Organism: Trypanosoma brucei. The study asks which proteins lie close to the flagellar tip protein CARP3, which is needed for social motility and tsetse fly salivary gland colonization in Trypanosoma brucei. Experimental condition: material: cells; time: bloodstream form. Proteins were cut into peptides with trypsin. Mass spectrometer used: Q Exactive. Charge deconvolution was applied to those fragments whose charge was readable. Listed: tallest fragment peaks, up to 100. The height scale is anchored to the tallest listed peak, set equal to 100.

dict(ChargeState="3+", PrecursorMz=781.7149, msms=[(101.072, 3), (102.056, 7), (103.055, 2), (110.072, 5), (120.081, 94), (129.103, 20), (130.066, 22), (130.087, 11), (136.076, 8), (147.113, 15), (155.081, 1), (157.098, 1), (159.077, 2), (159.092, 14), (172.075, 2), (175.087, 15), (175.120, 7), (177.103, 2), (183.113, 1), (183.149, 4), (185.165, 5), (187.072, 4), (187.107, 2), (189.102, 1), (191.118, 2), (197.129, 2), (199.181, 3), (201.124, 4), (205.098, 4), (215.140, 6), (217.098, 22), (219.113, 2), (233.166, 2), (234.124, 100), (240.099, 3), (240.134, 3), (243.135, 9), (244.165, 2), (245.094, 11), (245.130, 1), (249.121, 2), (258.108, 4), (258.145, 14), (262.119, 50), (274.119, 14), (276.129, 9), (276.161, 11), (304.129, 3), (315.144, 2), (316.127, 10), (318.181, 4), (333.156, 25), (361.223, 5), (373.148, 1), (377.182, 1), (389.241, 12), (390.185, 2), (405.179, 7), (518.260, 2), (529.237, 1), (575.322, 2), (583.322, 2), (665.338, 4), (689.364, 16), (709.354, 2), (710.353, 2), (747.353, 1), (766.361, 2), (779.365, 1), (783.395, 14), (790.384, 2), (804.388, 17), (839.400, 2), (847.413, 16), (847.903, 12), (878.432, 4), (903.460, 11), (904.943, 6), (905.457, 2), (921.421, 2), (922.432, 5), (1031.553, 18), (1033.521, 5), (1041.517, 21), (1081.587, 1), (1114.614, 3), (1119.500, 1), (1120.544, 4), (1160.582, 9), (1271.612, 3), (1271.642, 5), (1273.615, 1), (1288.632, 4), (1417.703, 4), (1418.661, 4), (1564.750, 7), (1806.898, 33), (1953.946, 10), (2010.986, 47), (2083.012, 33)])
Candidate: NFAGFIEFEQEKVDNWLEK
P(correct): 99%
Molecular formula: C109H155N25O33
Calculated monoisotopic mass: 2342.1219 Da
Matched intensity: 67%
Organism: Trypanosoma brucei
Stretches of unproven order: N1-F2, E7-F8, E9-E11, L17-E18
Peak annotations:
mz,ion
101.072,Imm-Q
102.056,Imm-E
120.081,Imm-F
129.103,y1-H2O
130.087,y1-NH3
147.113,y1
159.092,Imm-W
177.103,internal-GF-CO
191.118,internal-FA-CO
205.098,internal-GF
215.140,internal-IE-CO
219.113,internal-FA
234.124,a2
240.099,internal-EQ-H2O
243.135,internal-IE
245.094,b2-NH3
258.108,internal-EQ
258.145,y2-H2O
262.119,b2
315.144,b3-H2O
316.127,b3-NH3
318.181,internal-GFI
333.156,b3
373.148,b4-NH3
389.241,y3
405.179,internal-FEQ
575.322,y4
689.364,y5
709.354,y11^2+
804.388,y6
847.413,y13^2+
903.460,y7
1031.553,y8
1041.517,y17^2+
1417.703,y11
1806.898,y14
1953.946,y15
2010.986,y16